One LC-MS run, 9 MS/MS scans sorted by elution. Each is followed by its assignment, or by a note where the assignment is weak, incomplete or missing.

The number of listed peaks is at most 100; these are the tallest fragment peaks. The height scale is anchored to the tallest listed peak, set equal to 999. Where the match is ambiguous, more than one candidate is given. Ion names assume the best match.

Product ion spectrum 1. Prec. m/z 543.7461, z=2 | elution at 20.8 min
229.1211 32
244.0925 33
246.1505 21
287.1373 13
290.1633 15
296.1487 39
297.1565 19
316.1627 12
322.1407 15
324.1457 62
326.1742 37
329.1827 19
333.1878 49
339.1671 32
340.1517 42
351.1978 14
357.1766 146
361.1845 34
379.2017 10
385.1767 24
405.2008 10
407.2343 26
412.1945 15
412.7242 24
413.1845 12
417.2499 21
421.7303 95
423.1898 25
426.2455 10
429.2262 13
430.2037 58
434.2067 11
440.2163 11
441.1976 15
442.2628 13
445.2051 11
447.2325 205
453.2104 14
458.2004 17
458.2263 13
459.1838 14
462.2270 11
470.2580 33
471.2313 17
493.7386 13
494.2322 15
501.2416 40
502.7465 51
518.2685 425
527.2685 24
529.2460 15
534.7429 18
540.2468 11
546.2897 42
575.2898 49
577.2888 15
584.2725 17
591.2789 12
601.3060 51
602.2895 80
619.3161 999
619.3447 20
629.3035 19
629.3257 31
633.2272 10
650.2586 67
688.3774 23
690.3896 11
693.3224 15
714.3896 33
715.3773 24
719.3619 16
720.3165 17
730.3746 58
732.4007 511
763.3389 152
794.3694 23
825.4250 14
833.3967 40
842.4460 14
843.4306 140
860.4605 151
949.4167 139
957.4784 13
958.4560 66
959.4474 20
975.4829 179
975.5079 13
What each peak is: y3 +GER 361.1845, y5 +C[Propionamide]D 650.2586, y6 +L 763.3389, y7 +W 949.4167, b2 +HW 324.1457, y2-NH3 287.1373, y4-H2O 458.2004, y4-NH3 459.1838, y5-NH3 633.2272, a2 296.1487, prec-H2O²⁺ 534.7429
Proposed sequence: HWLC[Propionamide]DGER
ID confidence: strong
Next best: none close
Elemental formula: C46H67N15O14S; Calculated mass: 1085.4713 Da; Bond coverage: 4 of 7; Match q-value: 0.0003; Observed mass: 1085.478 Da

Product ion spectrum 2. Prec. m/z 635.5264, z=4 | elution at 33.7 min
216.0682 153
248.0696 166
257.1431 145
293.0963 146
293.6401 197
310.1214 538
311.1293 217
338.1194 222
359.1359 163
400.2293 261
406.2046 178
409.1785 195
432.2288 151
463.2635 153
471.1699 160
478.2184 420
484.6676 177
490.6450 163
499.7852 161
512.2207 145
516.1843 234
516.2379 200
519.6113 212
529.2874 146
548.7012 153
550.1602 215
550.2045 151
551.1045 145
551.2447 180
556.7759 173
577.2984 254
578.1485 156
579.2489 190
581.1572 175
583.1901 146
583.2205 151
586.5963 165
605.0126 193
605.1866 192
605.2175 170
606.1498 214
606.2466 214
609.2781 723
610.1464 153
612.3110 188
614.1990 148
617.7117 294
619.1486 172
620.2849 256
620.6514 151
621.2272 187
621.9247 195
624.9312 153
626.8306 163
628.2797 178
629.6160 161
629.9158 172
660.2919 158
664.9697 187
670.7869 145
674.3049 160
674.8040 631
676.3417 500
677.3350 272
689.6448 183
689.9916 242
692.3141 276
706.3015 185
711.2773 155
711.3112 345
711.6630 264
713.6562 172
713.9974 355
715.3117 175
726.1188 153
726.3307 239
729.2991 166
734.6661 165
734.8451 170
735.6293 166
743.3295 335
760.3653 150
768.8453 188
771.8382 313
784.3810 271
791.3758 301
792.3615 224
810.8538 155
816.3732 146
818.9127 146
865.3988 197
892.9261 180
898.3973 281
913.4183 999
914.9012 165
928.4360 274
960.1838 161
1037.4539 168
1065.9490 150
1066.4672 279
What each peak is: y3 +PQR 400.2293, y5 +FE 676.3417, y6 +D 791.3758, y7 +H 928.4360, y11²⁺ 674.8040, y12²⁺ +H 743.3295, y13²⁺ +G 771.8382, y15²⁺ +PW 913.4183, y15³⁺ 609.2781, y17²⁺ +TM[Oxidation] 1037.4539, y18²⁺ +G 1065.9490, y19³⁺ +A 734.6661, y19⁴⁺ 551.2447, b2 +YC[Propionamide] 338.1194, b16³⁺ 621.9247, a2 310.1214, int(PWGH) 478.2184
Proposed sequence: YC[Propionamide]AGTM[Oxidation]PWGHPGEHHDFEPQR
ID confidence: very strong
Next best: none close
Elemental formula: C111H151N33O33S2; Calculated mass: 2538.0593 Da; Bond coverage: 11 of 20; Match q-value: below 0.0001; Observed mass: 2538.076 Da

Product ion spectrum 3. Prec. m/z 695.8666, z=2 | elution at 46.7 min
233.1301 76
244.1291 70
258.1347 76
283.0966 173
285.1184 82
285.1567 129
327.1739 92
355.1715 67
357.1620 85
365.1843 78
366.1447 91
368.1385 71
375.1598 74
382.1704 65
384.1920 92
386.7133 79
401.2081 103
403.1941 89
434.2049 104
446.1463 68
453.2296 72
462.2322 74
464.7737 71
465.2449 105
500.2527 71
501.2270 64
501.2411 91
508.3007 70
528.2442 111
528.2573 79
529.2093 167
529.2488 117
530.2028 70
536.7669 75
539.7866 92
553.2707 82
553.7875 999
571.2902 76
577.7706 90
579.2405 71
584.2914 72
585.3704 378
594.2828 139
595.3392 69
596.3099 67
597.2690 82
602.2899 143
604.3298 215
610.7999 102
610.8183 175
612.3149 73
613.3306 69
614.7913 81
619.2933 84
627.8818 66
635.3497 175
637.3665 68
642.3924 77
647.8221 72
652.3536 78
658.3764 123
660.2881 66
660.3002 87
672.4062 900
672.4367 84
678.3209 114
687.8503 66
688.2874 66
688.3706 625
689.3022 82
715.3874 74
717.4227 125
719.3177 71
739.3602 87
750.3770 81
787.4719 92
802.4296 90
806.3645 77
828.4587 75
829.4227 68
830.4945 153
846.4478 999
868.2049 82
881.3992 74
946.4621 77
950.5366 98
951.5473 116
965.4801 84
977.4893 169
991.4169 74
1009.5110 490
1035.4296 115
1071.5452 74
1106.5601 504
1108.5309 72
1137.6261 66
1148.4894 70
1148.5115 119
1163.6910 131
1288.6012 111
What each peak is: y5 585.3704, y6 +S 672.4062, y7 +C[Propionamide] 846.4478, y8 +Y 1009.5110, y9 +P 1106.5601, y9²⁺ 553.7875, y10²⁺ +N 610.7999, b3 +LGN 285.1567, b6 +PYC[Propionamide] 719.3177, b7 +S 806.3645, y7-NH3 829.4227, y10-NH3²⁺ 602.2899, b4-NH3 365.1843, b5-NH3 528.2442
Proposed sequence: LGNPYC[Propionamide]SPTLVR
ID confidence: very strong
Next best: none close
Elemental formula: C61H99N17O18S; Calculated mass: 1389.7075 Da; Bond coverage: 6 of 11; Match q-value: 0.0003; Observed mass: 1389.719 Da

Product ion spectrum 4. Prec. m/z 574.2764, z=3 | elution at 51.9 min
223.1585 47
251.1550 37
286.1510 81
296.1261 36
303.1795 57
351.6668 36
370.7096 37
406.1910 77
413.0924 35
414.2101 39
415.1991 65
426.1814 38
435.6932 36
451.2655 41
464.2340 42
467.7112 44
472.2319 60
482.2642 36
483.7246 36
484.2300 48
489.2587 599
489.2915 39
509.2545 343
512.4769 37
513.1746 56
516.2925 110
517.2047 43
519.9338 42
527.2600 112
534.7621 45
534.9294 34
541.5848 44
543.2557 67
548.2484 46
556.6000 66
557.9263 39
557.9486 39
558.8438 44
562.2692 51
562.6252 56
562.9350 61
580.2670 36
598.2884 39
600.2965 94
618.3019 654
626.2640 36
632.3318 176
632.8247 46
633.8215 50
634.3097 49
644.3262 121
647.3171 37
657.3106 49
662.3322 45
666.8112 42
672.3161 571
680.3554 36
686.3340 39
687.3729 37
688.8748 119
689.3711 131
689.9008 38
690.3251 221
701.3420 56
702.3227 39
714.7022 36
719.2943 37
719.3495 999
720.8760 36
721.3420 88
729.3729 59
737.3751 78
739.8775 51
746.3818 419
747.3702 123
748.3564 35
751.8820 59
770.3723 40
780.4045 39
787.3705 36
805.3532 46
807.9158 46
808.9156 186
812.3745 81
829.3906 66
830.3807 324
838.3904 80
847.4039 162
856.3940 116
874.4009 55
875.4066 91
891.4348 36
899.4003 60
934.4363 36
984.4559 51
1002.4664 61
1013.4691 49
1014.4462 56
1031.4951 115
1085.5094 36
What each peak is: y2 +QR 303.1795, y3 +W 489.2587, y4 +E 618.3019, y5 +T 719.3495, y6 +Q 847.4039, y7 +S 934.4363, y8 +P 1031.4951, b4 527.2600, b5 +Y 690.3251, b6 +P 787.3705, b7 +S 874.4009, b8 +Q 1002.4664, y2-NH3 286.1510, y3-NH3 472.2319, y4-H2O 600.2965, y5-H2O 701.3420, y5-NH3 702.3227, y5-NH3²⁺ 351.6668, y6-H2O 829.3906, y6-NH3 830.3807, y6-H2O²⁺ 415.1991, y8-H2O 1013.4691, y8-NH3 1014.4462, y10-H2O²⁺ 657.3106, b4-H2O 509.2545, b5-H2O 672.3161, b7-H2O 856.3940, b8-H2O 984.4559, b9-H2O 1085.5094, b9-H2O²⁺ 543.2557, a5 662.3322, int(LHY) 414.2101
Proposed sequence: EFLHYPSQTEWQR
ID confidence: very strong
Next best: none close
Elemental formula: C79H109N21O23; Calculated mass: 1719.8005 Da; Bond coverage: 8 of 12; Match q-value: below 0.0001; Observed mass: 1719.807 Da

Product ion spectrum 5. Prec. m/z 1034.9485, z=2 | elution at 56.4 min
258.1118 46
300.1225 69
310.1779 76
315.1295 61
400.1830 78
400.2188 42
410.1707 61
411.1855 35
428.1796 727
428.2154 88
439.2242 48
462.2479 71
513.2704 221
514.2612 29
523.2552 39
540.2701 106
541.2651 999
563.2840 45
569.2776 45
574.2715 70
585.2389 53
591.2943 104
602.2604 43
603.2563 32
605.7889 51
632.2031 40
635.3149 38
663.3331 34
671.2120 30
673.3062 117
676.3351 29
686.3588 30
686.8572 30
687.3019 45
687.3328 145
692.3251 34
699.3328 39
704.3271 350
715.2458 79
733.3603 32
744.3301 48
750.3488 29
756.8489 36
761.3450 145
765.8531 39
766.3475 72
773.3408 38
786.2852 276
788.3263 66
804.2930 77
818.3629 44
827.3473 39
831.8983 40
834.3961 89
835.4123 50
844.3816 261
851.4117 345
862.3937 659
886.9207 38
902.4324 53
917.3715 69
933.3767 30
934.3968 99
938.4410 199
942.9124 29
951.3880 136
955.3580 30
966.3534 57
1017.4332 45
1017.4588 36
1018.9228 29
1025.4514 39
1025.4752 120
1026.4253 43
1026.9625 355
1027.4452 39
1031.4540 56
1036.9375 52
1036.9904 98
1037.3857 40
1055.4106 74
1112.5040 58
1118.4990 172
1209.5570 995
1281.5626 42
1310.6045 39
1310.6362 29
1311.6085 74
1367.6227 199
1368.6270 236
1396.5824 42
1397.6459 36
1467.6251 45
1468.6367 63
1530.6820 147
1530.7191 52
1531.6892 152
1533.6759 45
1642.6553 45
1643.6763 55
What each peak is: y2 +YK 310.1779, y3 +E 439.2242, y4 +T 540.2701, y5 +F 687.3328, y7 +NT 902.4324, y8 +E 1031.4540, y9 +S 1118.4990, y10 +Y 1281.5626, y11 +D 1396.5824, y12 +A 1467.6251, b3 +GQE 315.1295, b4 +L 428.2154, b5 +C[Propionamide] 602.2604, b6 +A 673.3062, b7 +D 788.3263, b8 +Y 951.3880, b4-NH3 411.1855, b5-NH3 585.2389, b8-H2O 933.3767, a4 400.2188, prec-NH3²⁺ 1026.4253, y12+i 1468.6367
Proposed sequence: GQELC[Propionamide]ADYSENTFTEYK
ID confidence: strong
Next best: none close
Elemental formula: C89H129N21O34S; Calculated mass: 2067.8732 Da; Bond coverage: 12 of 16; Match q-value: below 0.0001; Observed mass: 2067.882 Da

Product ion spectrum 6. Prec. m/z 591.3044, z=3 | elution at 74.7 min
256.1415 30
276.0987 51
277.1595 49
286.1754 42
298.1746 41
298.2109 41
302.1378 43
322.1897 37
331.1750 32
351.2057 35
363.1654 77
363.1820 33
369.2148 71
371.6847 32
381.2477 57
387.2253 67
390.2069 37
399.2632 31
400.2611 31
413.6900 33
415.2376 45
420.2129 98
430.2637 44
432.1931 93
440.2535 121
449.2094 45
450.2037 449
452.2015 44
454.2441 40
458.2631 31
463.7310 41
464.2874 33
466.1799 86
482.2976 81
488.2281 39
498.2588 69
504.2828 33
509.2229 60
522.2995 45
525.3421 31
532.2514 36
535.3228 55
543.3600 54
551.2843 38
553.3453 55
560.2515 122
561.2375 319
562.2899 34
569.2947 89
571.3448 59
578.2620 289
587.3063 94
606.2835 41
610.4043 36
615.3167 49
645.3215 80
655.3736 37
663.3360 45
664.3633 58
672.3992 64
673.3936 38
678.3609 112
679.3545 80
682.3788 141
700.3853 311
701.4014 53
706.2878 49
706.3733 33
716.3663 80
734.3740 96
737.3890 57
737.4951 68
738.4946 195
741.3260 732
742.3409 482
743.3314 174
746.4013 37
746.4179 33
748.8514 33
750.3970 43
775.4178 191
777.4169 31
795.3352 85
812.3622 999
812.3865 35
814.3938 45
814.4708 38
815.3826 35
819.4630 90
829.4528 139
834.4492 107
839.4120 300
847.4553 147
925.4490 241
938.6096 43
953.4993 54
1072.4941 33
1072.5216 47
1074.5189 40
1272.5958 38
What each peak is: y3 +C[Propionamide]EK 450.2037, y4 +Q 578.2620, y5 +Y 741.3260, y6 +A 812.3622, y7 +L 925.4490, y8 +F 1072.5216, y10 +AE 1272.5958, b3 +LAL 298.2109, b4 +T 399.2632, b6 +TA 571.3448, b7 +E 700.3853, b8 +F 847.4553, y3-H2O 432.1931, y4-H2O 560.2515, y4-NH3 561.2375, y6-NH3 795.3352, b4-H2O 381.2477, b5-H2O 482.2976, b6-H2O 553.3453, b7-H2O 682.3788, b8-H2O 829.4528, a7 672.3992, a8 819.4630, int(ALT) 286.1754, int(TAE) 302.1378, int(AYQ) 363.1654, int(ALTT) 387.2253, int(YQC[Propionamide]) 466.1799
Proposed sequence: LALTTAEFLAYQC[Propionamide]EK
ID confidence: very strong
Next best: none close
Elemental formula: C80H126N18O25S; Calculated mass: 1770.8862 Da; Bond coverage: 10 of 14; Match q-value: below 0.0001; Observed mass: 1770.891 Da

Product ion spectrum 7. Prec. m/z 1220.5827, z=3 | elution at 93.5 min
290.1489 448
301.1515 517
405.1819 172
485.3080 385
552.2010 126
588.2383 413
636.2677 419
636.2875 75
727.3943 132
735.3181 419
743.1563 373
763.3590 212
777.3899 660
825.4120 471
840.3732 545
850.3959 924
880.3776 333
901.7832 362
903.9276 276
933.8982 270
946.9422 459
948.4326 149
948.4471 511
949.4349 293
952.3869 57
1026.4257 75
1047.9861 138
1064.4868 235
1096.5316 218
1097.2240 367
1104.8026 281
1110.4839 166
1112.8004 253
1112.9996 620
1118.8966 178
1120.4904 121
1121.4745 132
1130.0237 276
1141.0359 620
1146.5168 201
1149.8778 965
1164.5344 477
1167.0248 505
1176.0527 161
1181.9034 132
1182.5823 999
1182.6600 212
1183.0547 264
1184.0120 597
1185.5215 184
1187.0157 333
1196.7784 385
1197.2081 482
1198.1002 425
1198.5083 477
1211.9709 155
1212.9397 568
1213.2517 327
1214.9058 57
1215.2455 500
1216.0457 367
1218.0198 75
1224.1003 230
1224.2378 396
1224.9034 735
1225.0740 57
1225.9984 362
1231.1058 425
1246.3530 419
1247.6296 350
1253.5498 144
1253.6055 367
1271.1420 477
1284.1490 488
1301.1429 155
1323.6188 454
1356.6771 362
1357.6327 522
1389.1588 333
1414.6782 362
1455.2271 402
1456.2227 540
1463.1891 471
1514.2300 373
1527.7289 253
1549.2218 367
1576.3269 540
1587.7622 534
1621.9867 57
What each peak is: y2 +DR 290.1489, y6 636.2677, y7 +V 735.3181, y9 +NV 948.4326, y11 +GD 1120.4904, y33³⁺ 1149.8778, b8 850.3959, b10 +VF 1096.5316, b28²⁺ 1463.1891, y22-NH3²⁺ 1112.9996, prec-NH3³⁺ 1214.9058
Proposed sequence: DPSIHSVNVFQGHTDTVTSAVFTVGDNVVSGSDDR
ID confidence: weak
Next best: none close
Observed mass: 3658.726 Da

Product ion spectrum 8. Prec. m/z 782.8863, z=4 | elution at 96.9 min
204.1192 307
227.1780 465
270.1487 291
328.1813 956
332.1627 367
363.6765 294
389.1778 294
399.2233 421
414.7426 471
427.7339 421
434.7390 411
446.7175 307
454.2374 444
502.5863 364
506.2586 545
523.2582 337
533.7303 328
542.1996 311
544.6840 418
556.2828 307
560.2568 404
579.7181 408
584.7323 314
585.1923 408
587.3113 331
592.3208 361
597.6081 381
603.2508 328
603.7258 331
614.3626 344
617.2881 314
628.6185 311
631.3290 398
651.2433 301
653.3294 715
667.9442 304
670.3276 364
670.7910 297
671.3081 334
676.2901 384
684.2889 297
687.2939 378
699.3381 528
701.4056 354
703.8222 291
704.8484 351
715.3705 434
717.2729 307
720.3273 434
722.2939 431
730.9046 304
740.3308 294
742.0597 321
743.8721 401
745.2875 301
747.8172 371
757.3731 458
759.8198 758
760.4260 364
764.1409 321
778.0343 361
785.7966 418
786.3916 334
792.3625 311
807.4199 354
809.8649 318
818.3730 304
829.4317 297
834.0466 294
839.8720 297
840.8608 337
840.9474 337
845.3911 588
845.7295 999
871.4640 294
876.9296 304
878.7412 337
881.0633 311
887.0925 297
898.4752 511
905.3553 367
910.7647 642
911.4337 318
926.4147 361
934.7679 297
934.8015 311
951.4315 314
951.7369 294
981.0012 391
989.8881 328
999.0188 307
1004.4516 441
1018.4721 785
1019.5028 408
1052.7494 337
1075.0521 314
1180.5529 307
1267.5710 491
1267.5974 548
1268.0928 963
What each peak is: y4 523.2582, y5 +F 670.3276, y6 +S 757.3731, y11²⁺ 653.3294, y21²⁺ 1267.5974, y21³⁺ 845.3911, y23³⁺ +PV 910.7647, b3 +VLD 328.1813, b4 +A 399.2233, b8 807.4199, y6-NH3 740.3308, y21³⁺+i 845.7295, y21²⁺+i 1268.0928
Proposed sequence: VLDAPVPDC[Propionamide]LGVHC[Propionamide]DFHQGLLSFYNAR
ID confidence: strong
Next best: none close
Elemental formula: C140H210N38O40S2; Calculated mass: 3127.5008 Da; Bond coverage: 8 of 26; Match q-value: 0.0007; Observed mass: 3127.516 Da

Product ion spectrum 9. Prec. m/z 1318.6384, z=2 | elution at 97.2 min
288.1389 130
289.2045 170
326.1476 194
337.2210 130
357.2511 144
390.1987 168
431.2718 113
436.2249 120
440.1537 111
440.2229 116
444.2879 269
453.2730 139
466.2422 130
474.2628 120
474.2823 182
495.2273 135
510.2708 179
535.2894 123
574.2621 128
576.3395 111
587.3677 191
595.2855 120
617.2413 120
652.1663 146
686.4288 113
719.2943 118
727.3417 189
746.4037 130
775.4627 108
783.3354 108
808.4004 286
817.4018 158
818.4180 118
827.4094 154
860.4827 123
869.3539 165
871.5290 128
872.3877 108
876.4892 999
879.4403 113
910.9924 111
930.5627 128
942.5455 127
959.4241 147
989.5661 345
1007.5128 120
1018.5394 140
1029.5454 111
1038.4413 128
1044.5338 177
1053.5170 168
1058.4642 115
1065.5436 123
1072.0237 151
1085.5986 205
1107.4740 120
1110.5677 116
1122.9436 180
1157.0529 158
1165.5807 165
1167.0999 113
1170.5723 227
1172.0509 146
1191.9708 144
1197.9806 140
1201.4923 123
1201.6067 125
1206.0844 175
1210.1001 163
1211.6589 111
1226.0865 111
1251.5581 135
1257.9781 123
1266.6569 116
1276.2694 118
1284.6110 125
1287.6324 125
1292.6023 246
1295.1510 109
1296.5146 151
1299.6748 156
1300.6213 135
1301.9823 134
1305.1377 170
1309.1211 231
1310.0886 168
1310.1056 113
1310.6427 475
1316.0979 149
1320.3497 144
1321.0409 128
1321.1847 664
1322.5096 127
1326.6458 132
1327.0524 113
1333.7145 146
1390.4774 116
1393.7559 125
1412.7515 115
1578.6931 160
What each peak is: y3 +WLR 474.2823, y4 +L 587.3677, y5 +V 686.4288, y7 +NA 871.5290, y8 +M[Oxidation] 1018.5394, b3 +STH 326.1476, b5 +AL 510.2708, b10 1053.5170, prec-NH3²⁺ 1310.1056
Proposed sequence: STHALSEVEVESDSFM[Oxidation]NAVLWLR
ID confidence: strong
Next best: none close
Elemental formula: C115H178N30O39S; Calculated mass: 2635.2588 Da; Bond coverage: 8 of 22; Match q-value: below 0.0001; Observed mass: 2635.262 Da

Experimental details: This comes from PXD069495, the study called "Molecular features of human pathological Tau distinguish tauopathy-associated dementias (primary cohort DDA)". Species: Homo sapiens. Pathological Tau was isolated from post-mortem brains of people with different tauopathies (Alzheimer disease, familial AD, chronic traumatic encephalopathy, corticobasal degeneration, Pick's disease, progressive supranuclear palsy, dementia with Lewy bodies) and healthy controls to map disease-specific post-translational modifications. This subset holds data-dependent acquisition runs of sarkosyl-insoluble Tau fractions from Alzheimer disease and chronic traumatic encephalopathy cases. Conditions of this sample: material: cerebral cortex; clinical group: chronic traumatic encephalopathy; extract: sarkosyl-insoluble fraction. The protein sample was treated with trypsin for digestion. Source instrument: timsTOF Pro.